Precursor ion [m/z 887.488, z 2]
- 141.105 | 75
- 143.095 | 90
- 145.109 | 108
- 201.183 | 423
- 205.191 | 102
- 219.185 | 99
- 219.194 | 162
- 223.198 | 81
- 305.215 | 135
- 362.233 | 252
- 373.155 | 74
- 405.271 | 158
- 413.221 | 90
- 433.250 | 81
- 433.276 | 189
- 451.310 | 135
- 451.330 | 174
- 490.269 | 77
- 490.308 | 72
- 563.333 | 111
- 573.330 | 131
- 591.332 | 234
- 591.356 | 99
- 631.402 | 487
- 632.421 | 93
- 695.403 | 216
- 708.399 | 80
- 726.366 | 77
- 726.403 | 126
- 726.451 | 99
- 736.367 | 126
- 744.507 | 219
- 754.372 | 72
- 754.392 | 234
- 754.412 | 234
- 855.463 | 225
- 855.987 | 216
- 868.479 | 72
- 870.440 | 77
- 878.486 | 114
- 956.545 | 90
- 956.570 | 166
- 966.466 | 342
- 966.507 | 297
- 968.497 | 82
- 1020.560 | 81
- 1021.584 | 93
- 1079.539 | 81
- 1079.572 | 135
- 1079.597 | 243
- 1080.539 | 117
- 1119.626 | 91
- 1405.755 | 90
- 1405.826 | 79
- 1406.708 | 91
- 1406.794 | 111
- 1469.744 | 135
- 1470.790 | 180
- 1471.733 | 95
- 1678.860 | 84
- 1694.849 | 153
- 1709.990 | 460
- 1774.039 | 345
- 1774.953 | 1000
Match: [iTRAQ8plex]-GAGTYPDIPM[Oxidation]K[iTRAQ8plex] (99%)
PTMs: an iTRAQ 8-plex tag on the N-terminus, oxidation on M10 and an iTRAQ 8-plex tag on K11
Calculated monoisotopic mass: 1772.9592 Da
Explained intensity: 32%
Bonds covered: 8 of 10
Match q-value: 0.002
Peaks accounted for: intact tag 305.22 | b(1) 362.23 | a(2) 405.27 | b(2) 433.28 | y(1) 451.31 | b(3) 490.31 | b(4)-H2O 573.33 | b(4) 591.33 | y(3)-CH4SO 631.40 | y(3) 695.40 | a(5) 726.40 | b(5)-H2O 736.37 | b(5) 754.41 | parent-H2O 2+ 878.49 | y(6)-CH4SO 956.57 | b(7) 966.47 | y(6) 1020.56 | b(8) 1079.57 | y(7)-CH4SO 1119.63

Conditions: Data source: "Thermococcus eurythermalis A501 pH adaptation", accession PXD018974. The analysed material came from Thermococcus eurythermalis. Experimental condition: strain: A501; material: cells; medium: Thermococcales rich medium; time: mid-exponential phase; mixed conditions: pH 4, pH 7 (control), pH 9; genome: CP008887-CP008888. Digestion: trypsin. The measurements were made on TripleTOF 5600.